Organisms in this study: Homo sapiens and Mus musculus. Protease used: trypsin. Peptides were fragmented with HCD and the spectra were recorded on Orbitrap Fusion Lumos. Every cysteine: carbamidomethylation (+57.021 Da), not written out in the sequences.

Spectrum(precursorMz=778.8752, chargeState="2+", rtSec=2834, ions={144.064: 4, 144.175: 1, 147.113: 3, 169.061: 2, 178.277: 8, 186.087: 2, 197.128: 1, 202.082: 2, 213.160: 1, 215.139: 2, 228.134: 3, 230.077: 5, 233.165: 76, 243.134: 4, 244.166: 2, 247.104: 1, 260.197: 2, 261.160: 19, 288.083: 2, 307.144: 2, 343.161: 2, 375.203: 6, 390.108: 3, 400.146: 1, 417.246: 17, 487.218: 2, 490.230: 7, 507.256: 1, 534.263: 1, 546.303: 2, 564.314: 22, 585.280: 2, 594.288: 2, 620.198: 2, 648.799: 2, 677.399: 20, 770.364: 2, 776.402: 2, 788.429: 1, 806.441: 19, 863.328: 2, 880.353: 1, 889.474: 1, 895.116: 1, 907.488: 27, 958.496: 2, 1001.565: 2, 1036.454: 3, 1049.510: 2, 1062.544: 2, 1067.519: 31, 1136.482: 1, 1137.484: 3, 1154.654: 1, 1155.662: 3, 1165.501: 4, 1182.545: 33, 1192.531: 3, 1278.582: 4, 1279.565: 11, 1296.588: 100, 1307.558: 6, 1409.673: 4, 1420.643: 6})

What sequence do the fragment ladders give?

Precursor neutral mass is 1555.736 Da (m/z 778.8752, charge state 2+).

The y series is read from the C-terminus and starts from water plus a proton (19.018):
y(n) 417.246: +398.228 = unidentified residues
y(n) 564.314: +147.068 = F
y(n) 677.399: +113.085 = L/I
y(n) 806.441: +129.042 = E
y(n) 907.488: +101.047 = T
y(n) 1067.519: +160.031 = C(+57.02)
y(n) 1182.545: +115.026 = D
y(n) 1409.673: +227.128 = possibly A + R, or L/I + N, or Q + V
Delta mass, final y ion to intact peptide (MH+): 147.07 = F

Here is the b series, read from the N-terminus and starting from a proton (1.007):
b2 261.160: +260.153 = possibly F + L/I
b3 375.203: +114.043 = N
b4 490.230: +115.027 = D
b(n) 880.353: +390.123 = unidentified residues

Across the two ladders, b 261.160 to the complement of y 1409.673: 113.08 = L/I

From these steps alone: FLNDCTELF[gap 398.228]. L = Leu or Ile.

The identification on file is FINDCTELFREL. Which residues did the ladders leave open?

REL accounts for the 398.228 gap (calc. 398.228).
The peptide's calculated mass is 1555.734 Da.

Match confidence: very strong
Peak annotations: 202.082 int(ND-28) | 228.134 int(IN) | 230.077 int(ND) | 233.165 a2 | 243.134 y2-18 | 261.160 b2 | 343.161 int(IND) | 375.203 b3 | 390.108 int(NDC) | 417.246 y3 | 490.230 b4 | 534.263 y8^2+ | 546.303 y4-18 | 564.314 y4 | 677.399 y5 | 770.364 precursor-17^2+ | 788.429 y6-18 | 806.441 y6 | 863.328 b7-17 | 880.353 b7 | 889.474 y7-18 | 907.488 y7 | 1049.510 y8-18 | 1067.519 y8 | 1182.545 y9 | 1409.673 y11